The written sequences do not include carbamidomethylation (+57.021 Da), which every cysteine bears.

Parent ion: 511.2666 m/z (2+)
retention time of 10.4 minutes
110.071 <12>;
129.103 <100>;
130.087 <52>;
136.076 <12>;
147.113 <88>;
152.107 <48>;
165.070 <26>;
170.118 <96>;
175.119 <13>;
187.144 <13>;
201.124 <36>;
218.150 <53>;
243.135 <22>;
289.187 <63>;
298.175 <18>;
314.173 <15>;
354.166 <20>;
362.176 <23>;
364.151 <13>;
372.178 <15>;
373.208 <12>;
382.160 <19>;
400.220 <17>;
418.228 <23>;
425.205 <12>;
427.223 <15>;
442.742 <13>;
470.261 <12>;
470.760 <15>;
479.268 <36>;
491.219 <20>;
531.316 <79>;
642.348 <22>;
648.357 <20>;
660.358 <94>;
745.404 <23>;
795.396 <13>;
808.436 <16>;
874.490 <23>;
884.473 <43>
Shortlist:
1) M(+15.99)K(+86.04)ELEAAK	probable, 90%
PTMs: oxidation on M1 and hydroxyisobutyrylation on K2 | Monoisotopic mass: 1020.5161 Da | Precursor mass error: +2.4 ppm | Matched intensity: 66% | Bond coverage: 7 of 7 | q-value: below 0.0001 | Source protein: Protein kinase C and casein kinase substrate in neurons protein 1 (Pacsin1, Q61644) | Residues the ladder does not order: none
Marked peaks:
ion	m/z
y1-H2O	129.103
y6	660.358
y1	147.113
y5	531.316
y3	289.187
y2	218.150
y1-NH3	130.087
y2-NH3	201.124
p-CH4SO++	479.268
y4	418.228
y7	874.490
b2	362.176
y6-H2O	642.348
int(EL)	243.135
int(ELE-H2O)	354.166
b3	491.219
b2-CH4SO	298.175
y4-H2O	400.220
int(ELE)	372.178
b3-CH4SO	427.223
int(LEA)	314.173

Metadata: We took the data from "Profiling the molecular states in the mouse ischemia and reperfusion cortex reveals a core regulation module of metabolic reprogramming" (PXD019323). Species: Mus musculus. Cleaved with trypsin. Mass spectrometer Q Exactive Plus, fragmentation HCD.